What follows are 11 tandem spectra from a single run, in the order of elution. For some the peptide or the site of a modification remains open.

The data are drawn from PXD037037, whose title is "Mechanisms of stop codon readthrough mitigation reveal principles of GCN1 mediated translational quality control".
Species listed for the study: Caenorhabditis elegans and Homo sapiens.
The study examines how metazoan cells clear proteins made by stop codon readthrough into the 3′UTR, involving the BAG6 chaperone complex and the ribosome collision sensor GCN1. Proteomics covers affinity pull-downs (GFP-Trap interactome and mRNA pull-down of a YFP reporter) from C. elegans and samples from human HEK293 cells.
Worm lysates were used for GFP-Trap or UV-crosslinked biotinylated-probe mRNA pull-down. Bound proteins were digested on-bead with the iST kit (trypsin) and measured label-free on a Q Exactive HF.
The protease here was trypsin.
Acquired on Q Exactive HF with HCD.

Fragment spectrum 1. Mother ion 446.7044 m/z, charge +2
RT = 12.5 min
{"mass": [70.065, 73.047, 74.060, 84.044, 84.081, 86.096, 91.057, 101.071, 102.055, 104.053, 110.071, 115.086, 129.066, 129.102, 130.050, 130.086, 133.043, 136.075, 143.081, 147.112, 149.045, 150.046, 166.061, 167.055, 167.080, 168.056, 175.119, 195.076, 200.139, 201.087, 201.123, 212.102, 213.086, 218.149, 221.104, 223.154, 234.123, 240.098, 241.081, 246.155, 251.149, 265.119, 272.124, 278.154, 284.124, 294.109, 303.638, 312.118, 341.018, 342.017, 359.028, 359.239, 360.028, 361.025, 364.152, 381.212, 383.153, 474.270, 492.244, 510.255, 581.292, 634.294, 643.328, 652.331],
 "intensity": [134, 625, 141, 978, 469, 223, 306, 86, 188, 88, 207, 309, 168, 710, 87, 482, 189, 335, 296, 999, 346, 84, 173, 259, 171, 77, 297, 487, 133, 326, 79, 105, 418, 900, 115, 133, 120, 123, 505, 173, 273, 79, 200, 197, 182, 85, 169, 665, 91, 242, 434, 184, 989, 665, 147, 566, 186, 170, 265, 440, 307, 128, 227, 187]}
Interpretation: EE(-18.01)AAEYAK (toss-up, 45%); E(-18.01)EAAEYAK (toss-up, 40%)
Species: Homo sapiens
Ion assignments (top candidate): y1 (147.112), y2 (218.149), y3 (381.212), y4 (510.255), y5 (581.292), y6 (652.331), b2 (241.081), b3 (312.118), b4 (383.153), y1-H2O (129.102), y1-NH3 (130.086), y2-H2O (200.139), y2-NH3 (201.123), y4-H2O (492.244), b3-H2O (294.109), a1 (102.055), a2 (213.086), a3 (284.124), internal-AAE (272.124), internal-AEY (364.152), E-H2O immonium (84.044), K-NH3 immonium (84.081), Y immonium (136.075)

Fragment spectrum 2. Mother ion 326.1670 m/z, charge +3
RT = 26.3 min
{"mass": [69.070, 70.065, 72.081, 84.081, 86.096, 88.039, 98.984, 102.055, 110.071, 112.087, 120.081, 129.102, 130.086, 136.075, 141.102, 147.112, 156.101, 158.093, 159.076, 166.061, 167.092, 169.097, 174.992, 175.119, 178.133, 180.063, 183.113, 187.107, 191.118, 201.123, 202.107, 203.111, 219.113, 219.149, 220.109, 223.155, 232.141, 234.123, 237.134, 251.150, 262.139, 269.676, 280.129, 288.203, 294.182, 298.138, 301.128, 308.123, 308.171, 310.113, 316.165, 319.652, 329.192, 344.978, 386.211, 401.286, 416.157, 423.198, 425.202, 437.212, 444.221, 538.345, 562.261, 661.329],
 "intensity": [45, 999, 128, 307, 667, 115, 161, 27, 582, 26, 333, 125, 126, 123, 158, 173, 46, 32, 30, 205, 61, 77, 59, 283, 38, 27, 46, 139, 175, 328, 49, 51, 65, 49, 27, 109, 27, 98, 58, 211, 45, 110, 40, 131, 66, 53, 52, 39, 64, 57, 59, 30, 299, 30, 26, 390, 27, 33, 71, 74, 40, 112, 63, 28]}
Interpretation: PAFVHYDK (very likely, 90%)
Modified residues: none
Formula: C47H65N11O12
Calculated monoisotopic mass: 975.4814 Da
Error: -2.3 ppm
Species: Homo sapiens
Order not shown by the fragments: P1-A2
Ion assignments: y1 (147.112), y2 (262.139), y3 (425.202), y4 (562.261), y5 (661.329), b2 (169.097), b3 (316.165), y1-H2O (129.102), y1-NH3 (130.086), a2 (141.102), internal-HYD (416.157), P immonium (70.065), V immonium (72.081), K-NH3 immonium (84.081), D immonium (88.039), H immonium (110.071), F immonium (120.081), Y immonium (136.075)

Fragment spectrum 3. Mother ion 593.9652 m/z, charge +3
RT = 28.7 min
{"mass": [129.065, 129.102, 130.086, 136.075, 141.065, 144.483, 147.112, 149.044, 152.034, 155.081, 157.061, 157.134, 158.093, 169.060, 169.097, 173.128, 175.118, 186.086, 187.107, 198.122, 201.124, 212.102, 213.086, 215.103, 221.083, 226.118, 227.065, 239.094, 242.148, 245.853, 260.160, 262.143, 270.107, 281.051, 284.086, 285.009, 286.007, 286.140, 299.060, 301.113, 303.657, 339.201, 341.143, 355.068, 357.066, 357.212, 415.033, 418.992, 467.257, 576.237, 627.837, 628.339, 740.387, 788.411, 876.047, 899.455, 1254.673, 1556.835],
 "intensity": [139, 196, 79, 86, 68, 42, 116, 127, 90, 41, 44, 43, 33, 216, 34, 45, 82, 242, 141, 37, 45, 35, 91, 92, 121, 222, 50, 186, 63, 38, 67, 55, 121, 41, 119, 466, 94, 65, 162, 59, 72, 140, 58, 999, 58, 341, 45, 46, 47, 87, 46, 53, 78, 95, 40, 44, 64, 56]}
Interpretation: GQDPGAPQLQSESKPP(+15.99)K (toss-up, 40%); something unlisted (toss-up, 60%)
Ion assignments: y1 (147.112), y2 (260.160), y3 (357.212), y7 (788.411), y11 (1254.673), y11²⁺ (627.837), y14²⁺ (740.387), b2 (186.086), b3 (301.113), y1-H2O (129.102), y1-NH3 (130.086), y2-H2O (242.148), y3-H2O (339.201), b2-NH3 (169.060), b3-NH3 (284.086), a2 (158.093), internal-PGA (226.118), internal-DPG (270.107), internal-QDP (341.143), internal-PQLQ (467.257), y11²⁺ M+1 (628.339)

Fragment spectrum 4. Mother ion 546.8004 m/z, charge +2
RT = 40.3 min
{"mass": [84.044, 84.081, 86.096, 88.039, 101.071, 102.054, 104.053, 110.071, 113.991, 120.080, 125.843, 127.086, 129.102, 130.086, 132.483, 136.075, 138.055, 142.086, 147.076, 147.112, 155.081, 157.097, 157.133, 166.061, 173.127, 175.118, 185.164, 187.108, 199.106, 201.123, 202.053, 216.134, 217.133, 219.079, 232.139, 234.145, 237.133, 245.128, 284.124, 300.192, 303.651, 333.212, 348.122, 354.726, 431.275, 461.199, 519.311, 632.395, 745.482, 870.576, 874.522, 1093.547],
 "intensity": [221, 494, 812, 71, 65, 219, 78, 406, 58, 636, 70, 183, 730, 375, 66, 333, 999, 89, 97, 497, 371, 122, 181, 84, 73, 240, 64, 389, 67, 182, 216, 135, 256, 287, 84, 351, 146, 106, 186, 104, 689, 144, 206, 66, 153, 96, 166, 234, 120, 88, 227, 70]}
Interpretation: AM(+15.99)ELLK(+58.01)VSK (likely, 75%); something unlisted (long shot, 25%)
Ion assignments: y1 (147.112), y2 (234.145), y3 (333.212), y4 (519.311), y5 (632.395), y6 (745.482), y7 (874.522), b2 (219.079), b3 (348.122), y1-H2O (129.102), y1-NH3 (130.086), y2-H2O (216.134), b2-CH4SO (155.081), b3-CH4SO (284.124), E-H2O immonium (84.044), K-NH3 immonium (84.081), L/I immonium (86.096), E immonium (102.054), M immonium (104.053)

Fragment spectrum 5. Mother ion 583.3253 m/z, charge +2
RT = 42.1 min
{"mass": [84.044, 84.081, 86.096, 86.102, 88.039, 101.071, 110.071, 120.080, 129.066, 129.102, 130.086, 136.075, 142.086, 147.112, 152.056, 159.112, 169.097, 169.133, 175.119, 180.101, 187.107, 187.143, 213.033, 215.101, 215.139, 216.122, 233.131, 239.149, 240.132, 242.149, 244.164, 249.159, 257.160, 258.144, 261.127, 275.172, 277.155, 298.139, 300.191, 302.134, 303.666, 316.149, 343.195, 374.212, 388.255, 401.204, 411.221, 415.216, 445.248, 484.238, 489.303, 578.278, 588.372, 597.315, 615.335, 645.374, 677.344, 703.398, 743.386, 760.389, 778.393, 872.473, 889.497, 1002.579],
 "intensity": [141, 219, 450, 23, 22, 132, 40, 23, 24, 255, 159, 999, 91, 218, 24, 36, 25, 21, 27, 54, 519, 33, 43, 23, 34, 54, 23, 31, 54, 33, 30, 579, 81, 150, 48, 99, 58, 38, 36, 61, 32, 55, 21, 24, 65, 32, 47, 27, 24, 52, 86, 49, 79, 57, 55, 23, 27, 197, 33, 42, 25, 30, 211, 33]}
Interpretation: YLK(+58.01)DVTLQK (likely, 75%); something unlisted (long shot, 25%)
Ion assignments: y1 (147.112), y2 (275.172), y3 (388.255), y4 (489.303), y5 (588.372), y6 (703.398), y7 (889.497), y7²⁺ (445.248), y8 (1002.579), b2 (277.155), b4 (578.278), b5 (677.344), b6 (778.393), y1-H2O (129.102), y1-NH3 (130.086), y2-H2O (257.160), y2-NH3 (258.144), y6-H2O²⁺ (343.195), y7-NH3 (872.473), b6-H2O (760.389), a2 (249.159), internal-DV-CO (187.107), internal-TL-CO (187.143), internal-DV (215.101), internal-TL (215.139), internal-LQ (242.149), internal-DVT-H2O (298.139), internal-LK(+58.01) (300.191), internal-K(+58.01)D (302.134), internal-DVT (316.149), internal-K(+58.01)DV (401.204), internal-LK(+58.01)D (415.216), Q-NH3 immonium (84.044), K-NH3 immonium (84.081), L/I immonium (86.096), D immonium (88.039), Q immonium (101.071), Y immonium (136.075)

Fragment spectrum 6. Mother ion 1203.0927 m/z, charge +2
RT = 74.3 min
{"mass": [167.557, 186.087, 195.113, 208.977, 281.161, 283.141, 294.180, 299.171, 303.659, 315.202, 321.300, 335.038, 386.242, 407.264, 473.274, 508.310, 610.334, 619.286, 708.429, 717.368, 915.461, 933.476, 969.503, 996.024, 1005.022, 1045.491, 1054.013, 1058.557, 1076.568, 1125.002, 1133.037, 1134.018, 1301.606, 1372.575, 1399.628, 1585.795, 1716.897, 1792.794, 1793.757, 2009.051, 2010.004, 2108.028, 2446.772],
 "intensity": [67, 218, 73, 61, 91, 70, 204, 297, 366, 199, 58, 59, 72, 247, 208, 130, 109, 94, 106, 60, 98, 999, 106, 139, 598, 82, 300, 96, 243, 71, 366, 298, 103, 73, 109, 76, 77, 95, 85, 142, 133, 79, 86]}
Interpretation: NALPPVLTTVNGQS(+79.97)PPEHSAPAK (very likely, 85%); something unlisted (long shot, 15%)
Modified residues: phosphorylation on S14
Formula: C102H166N29O36P
Calculated monoisotopic mass: 2404.1788 Da
Error: -3.3 ppm
Species: Homo sapiens
Order not shown by the fragments: N1-A2, P5-V10, N11-S14, P15-E17, P21-K23
Ion assignments: y3 (315.202), y4 (386.242), y5 (473.274), y6 (610.334), y9 (933.476), y13 (1399.628), y19 (2010.004), y20²⁺ (1054.013), b2 (186.087), b3 (299.171), y9-H2O (915.461), y13-H3PO4 (1301.606), y20-H3PO4 (2009.051), y20-H3PO4²⁺ (1005.022), y20-NH3²⁺ (1045.491), b3-H2O (281.161), internal-PP (195.113), internal-PPV (294.180), internal-LPPV (407.264), internal-PPVLT (508.310), internal-PPEHSA (619.286)

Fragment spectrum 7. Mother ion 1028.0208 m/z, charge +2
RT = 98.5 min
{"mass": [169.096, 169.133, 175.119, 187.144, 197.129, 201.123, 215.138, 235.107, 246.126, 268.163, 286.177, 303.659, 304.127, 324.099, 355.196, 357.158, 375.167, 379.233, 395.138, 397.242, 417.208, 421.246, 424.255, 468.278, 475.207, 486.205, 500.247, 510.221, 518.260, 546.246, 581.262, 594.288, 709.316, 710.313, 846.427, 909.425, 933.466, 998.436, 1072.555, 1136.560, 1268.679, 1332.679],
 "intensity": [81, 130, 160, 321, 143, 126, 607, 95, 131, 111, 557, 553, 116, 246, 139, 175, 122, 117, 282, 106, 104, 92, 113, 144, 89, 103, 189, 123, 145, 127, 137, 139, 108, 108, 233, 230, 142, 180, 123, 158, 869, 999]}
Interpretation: TLAYC(+57.02)IPVVQSLQAM(+15.99)ESK picked at isotope +1 (very likely, 90%)
Modified residues: carbamidomethylation on C5 and oxidation on M15
Formula: C89H148N22O29S2
Calculated monoisotopic mass: 2053.0224 Da
Species: Homo sapiens
Order not shown by the fragments: T1-L2, Y4-I6, P7-V8, V9-Q10, S11-L12, M15-K18
Ion assignments: y4 (510.221), y5 (581.262), y6 (709.316), y8 (909.425), y10 (1136.560), y12 (1332.679), b2 (215.138), b3 (286.177), y10-CH4SO (1072.555), y12-CH4SO (1268.679), b2-H2O (197.129), b3-H2O (268.163), a2 (187.144), internal-AYC(+57.02) (395.138), internal-PVVQ (424.255)

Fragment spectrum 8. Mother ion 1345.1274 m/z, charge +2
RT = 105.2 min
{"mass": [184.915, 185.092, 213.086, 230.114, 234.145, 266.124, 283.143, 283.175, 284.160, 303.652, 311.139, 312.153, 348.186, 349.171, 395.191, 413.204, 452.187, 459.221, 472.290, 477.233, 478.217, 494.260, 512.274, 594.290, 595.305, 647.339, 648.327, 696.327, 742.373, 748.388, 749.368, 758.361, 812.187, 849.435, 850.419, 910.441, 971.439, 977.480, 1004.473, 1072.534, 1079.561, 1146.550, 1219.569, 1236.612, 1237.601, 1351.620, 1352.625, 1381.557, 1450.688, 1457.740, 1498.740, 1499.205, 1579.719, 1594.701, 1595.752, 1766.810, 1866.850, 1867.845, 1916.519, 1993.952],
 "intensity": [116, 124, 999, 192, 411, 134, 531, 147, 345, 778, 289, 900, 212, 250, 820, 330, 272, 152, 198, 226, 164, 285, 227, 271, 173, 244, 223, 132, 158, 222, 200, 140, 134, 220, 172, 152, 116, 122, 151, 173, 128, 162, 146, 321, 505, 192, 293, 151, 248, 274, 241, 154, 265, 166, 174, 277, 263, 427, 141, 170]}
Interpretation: YFPDVTVTWEVDGTTQ(+0.98)TTGIENSK (long shot, 35%); YFPDVTVTWEVDGTTQTTGIEN(+0.98)SK (long shot, 25%); something unlisted (toss-up, 40%)
Ion assignments (top candidate): y2 (234.145), y3 (348.186), y4 (477.233), y6 (647.339), y7 (748.388), y8 (849.435), y12 (1237.601), y13 (1352.625), y16 (1766.810), y17 (1867.845), b2 (311.139), y4-H2O (459.221), y12-H2O (1219.569), a2 (283.143), internal-PDVT (413.204), internal-PDVTV (512.274)

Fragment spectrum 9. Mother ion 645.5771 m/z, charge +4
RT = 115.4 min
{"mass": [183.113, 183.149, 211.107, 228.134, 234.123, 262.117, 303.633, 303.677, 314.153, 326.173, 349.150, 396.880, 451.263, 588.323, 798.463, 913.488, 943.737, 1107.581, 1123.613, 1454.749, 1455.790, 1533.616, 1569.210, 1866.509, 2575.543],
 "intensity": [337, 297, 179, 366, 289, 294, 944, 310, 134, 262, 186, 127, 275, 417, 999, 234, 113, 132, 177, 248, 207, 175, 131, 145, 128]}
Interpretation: INFNSFYTHPSFPLDPLHYIR picked at isotope +1 (very likely, 90%)
Modified residues: none
Formula: C124H172N30O31
Calculated monoisotopic mass: 2577.2805 Da
Species: Homo sapiens
Order not shown by the fragments: I1-N2, F3-F12, P13-L14, P16-L17, Y19-R21
Ion assignments: y3 (451.263), y4 (588.323), y6 (798.463), y7 (913.488), y9 (1123.613), b2 (228.134), b2-NH3 (211.107), internal-PLD (326.173), internal-FNS (349.150)

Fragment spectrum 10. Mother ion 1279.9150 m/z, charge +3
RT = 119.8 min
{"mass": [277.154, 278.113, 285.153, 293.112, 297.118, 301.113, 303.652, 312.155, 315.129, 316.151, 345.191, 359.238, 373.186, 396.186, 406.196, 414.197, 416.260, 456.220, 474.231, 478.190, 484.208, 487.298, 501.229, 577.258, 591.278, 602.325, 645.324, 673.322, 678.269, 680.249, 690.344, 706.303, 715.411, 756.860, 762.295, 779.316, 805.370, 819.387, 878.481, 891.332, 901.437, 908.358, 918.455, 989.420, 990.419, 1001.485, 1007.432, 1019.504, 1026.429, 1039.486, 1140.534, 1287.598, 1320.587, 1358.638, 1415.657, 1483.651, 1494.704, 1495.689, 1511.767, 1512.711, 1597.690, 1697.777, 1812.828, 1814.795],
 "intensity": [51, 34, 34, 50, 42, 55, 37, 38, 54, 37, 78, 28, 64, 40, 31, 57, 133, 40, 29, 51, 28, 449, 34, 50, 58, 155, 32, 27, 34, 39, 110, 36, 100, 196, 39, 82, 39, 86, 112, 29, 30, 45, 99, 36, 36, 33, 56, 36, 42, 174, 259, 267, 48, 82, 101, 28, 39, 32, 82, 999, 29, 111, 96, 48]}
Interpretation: unidentified

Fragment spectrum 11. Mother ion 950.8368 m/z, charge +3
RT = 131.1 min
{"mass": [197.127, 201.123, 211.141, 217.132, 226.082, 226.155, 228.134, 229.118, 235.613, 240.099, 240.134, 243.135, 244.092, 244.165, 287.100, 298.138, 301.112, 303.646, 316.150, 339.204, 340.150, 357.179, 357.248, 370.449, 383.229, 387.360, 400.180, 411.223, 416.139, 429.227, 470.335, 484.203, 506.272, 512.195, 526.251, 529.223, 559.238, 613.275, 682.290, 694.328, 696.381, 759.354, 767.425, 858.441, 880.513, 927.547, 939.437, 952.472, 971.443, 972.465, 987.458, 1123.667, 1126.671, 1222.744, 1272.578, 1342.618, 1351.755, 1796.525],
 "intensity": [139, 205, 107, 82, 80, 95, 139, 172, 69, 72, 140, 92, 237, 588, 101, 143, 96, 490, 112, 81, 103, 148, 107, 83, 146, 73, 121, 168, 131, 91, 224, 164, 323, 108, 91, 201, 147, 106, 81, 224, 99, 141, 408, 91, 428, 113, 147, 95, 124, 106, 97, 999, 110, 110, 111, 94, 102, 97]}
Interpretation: LDGNELDLSLSDLNEVPVK(+58.01)ELAALPK (long shot, 35%); something unlisted (likely, 65%)
Ion assignments: y2 (244.165), y3 (357.248), y8 (927.547), y10 (1123.667), y11 (1222.744), b2 (229.118), b4 (400.180), b5 (529.223), y2-H2O (226.155), b5-NH3 (512.195), b9-H2O (939.437), a2 (201.123), internal-DLS-H2O (298.138), internal-GNE (301.112), internal-DLS (316.150), internal-PVK(+58.01) (383.229), internal-DGNE (416.139)